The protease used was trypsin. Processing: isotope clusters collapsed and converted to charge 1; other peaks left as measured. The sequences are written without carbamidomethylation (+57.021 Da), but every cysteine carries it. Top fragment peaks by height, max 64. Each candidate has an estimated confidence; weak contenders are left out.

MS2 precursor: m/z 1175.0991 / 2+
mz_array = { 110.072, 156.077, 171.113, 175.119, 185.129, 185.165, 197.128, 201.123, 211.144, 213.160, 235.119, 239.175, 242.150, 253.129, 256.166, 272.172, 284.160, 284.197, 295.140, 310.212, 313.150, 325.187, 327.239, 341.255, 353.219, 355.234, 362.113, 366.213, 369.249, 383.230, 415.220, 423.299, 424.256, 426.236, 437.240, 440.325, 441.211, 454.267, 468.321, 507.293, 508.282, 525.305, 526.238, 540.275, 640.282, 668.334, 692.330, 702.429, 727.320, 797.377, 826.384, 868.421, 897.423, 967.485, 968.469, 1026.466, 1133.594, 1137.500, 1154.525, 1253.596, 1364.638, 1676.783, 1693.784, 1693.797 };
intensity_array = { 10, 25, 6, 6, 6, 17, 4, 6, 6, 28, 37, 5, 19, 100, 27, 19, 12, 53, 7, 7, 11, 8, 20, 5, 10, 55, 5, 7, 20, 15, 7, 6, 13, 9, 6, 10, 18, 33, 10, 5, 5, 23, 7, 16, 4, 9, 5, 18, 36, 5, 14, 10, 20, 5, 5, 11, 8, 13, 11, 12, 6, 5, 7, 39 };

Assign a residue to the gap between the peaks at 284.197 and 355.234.
The gap amounts to 71.037; the matching residue is alanine (A) at residue mass 71.037.

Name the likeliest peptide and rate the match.
LVAALSTPSQQVQEAVSNCLPH
Confidence: very high, 99%

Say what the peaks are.
110.07 immonium H; 156.08 y1; 171.11 internal VA; 185.13 internal AL; 185.17 a2; 201.12 internal LS; 211.14 internal LP; 213.16 b2; 235.12 y2-H2O; 242.15 internal VAA; 253.13 y2; 256.17 internal AAL; 284.20 b3; 295.14 internal PSQ-H2O; 313.15 internal PSQ; 327.24 a4; 355.23 b4; 362.11 internal SNC; 366.21 y3; 440.33 a5; 441.21 internal PSQQ; 468.32 b5; 540.28 internal PSQQV; 640.28 y5; 668.33 internal PSQQVQ; 727.32 y6; 826.38 y7; 897.42 y8; 1026.47 y9; 1137.50 y10-NH3; 1154.53 y10; 1253.60 y11; 1676.78 y15-NH3; 1693.80 y15